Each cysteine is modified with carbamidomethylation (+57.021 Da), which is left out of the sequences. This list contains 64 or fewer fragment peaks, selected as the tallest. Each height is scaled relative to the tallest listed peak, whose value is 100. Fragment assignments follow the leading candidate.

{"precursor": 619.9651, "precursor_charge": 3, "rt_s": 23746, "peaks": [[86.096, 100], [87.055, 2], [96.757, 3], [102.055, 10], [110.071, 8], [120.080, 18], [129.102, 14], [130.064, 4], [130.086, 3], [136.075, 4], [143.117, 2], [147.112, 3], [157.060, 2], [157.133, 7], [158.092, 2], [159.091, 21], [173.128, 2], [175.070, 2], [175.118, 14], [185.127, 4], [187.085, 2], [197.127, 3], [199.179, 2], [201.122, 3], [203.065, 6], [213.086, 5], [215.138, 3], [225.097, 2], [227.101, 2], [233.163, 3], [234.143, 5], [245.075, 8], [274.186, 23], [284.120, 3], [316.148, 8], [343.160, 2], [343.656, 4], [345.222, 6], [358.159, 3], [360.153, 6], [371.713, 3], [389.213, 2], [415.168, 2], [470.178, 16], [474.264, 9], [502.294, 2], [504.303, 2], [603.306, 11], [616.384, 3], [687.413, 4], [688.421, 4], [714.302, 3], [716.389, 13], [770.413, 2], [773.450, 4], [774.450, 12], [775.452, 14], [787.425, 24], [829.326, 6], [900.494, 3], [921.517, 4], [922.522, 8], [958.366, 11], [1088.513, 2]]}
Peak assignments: {"86.096": "imm. L/I", "87.055": "imm. N", "102.055": "imm. E", "110.071": "imm. H", "120.080": "imm. F", "157.133": "internal IA-CO", "158.092": "y1-NH3", "175.118": "y1", "185.127": "internal IA", "225.097": "b2", "245.075": "internal DE", "274.186": "y2", "284.120": "b5++", "345.222": "y3", "358.159": "internal DEI", "360.153": "internal PFD", "415.168": "b7++", "470.178": "b4", "474.264": "y4", "603.306": "y5", "714.302": "b6", "716.389": "y6", "787.425": "y7", "829.326": "b7", "958.366": "b8"}
Sequence: HSMNPFDEIAIEEAVR
Conf.: very strong
PTMs: none; Molecular formula: C80H124N22O27S; Precursor error: +0.4 ppm; Intensity explained: 64%; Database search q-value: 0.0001; Source protein: Electron transfer flavoprotein subunit beta (TRIADDRAFT_37485, B3RU85); Observed mass: 1856.873 Da; Order taken from the database: H1-S2, M3-N4

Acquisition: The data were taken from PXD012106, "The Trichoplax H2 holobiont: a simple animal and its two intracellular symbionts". Derived from Trichoplax sp. H2. Conditions of this sample: material: whole animals. Enzyme: trypsin. The mass spectrometer used was Q Exactive, with HCD as the fragmentation method.